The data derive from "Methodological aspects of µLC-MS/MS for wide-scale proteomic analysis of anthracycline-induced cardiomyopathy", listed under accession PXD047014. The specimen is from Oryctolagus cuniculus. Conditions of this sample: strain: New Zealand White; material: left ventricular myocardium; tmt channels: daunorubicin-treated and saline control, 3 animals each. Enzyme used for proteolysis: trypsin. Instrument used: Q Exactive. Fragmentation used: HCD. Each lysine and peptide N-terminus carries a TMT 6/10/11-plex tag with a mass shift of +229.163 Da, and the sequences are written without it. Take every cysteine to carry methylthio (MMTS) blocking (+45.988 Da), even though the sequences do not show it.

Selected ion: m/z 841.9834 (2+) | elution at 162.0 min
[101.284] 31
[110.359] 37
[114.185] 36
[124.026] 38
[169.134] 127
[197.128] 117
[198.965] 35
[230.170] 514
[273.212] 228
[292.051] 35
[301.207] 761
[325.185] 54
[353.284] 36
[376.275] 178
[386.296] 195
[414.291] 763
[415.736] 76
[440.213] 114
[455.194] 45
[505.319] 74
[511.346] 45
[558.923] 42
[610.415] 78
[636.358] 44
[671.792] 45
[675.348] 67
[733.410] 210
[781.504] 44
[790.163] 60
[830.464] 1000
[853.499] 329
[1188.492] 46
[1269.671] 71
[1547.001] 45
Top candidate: ALPVQDPPMEK (confidence 99%)
Elemental formula: C70[13C]8H129N15[15N]2O21S; Calculated mass: 1681.9479 Da; Bond coverage: 9 of 10; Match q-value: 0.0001; From protein: Heat shock protein beta-7 (HSPB7, G1T039); Taxon: Oryctolagus cuniculus; Residues whose order the peaks leave open: Q5-D6
Assignments:
ion	m/z
y5	830.464
b2	414.291
b1	301.207
intact tag	230.170
b6	853.499
a1	273.212
y4	733.410
a2	386.296
y1	376.275
int(PV-28)	169.134
int(PV)	197.128
int(PVQD)	440.213
b4	610.415
y5(2+)	415.736
y2	505.319
y9	1269.671
int(PVQ)	325.185
b3	511.346
int(PPME)	455.194
y3	636.358